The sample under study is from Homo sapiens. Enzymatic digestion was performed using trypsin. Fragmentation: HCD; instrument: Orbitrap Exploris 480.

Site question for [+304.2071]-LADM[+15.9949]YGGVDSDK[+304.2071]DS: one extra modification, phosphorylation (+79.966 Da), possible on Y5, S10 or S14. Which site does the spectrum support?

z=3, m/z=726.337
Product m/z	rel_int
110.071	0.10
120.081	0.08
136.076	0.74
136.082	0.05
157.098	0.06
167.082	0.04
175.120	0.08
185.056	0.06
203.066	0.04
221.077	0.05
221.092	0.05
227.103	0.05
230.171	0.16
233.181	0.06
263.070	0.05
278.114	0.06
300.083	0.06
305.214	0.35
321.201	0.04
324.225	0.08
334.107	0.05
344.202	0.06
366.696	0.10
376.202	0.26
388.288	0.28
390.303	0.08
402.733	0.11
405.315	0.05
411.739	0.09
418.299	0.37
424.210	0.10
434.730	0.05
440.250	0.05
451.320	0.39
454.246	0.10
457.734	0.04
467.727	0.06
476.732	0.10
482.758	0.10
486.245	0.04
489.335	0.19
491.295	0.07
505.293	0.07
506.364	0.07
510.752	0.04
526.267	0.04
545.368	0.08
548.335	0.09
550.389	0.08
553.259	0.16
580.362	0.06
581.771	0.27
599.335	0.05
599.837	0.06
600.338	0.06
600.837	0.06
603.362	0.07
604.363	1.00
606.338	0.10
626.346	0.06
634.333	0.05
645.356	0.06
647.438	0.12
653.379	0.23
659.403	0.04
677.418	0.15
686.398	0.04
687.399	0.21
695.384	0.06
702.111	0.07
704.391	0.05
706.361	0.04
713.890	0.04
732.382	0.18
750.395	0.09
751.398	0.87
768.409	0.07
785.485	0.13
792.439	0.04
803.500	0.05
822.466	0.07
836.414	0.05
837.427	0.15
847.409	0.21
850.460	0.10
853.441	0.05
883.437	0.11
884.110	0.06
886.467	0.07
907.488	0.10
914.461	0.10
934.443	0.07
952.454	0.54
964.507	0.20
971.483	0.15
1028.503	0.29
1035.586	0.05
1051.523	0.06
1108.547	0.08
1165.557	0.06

The evidence from y2 at 221.077, y3 at 653.379 and y4 at 768.409 fits S10 and not S14. S10 accounts for b5 at 914.461, b6 at 971.483 and b7 at 1028.503, which Y5 cannot do. S10 is the site: [+304.2071]-LADM[+15.9949]YGGVDS[+79.9663]DK[+304.2071]DS.

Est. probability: 0.99
Fragment matches:
136.076	imm Y
157.098	internal GV
203.066	y2-H2O
221.077	y2
221.092	internal YG
263.070	internal DM[+15.9949]
278.114	internal YGG
305.214	whole tag
334.107	internal ADM[+15.9949]
390.303	a1
418.299	b1
476.732	y6-H3PO4^2+
489.335	b2
526.267	y7-H3PO4^2+
548.335	internal DK[+304.2071]
604.363	b3
653.379	y3
687.399	b4-CH4SO
750.395	y4-H2O
751.398	b4
768.409	y4
837.427	y5-H3PO4
850.460	b5-CH4SO
886.467	a5
907.488	b6-CH4SO
914.461	b5
952.454	y6-H3PO4
964.507	b7-CH4SO
971.483	b6
1028.503	b7
1051.523	y7-H3PO4
1108.547	y8-H3PO4
1165.557	y9-H3PO4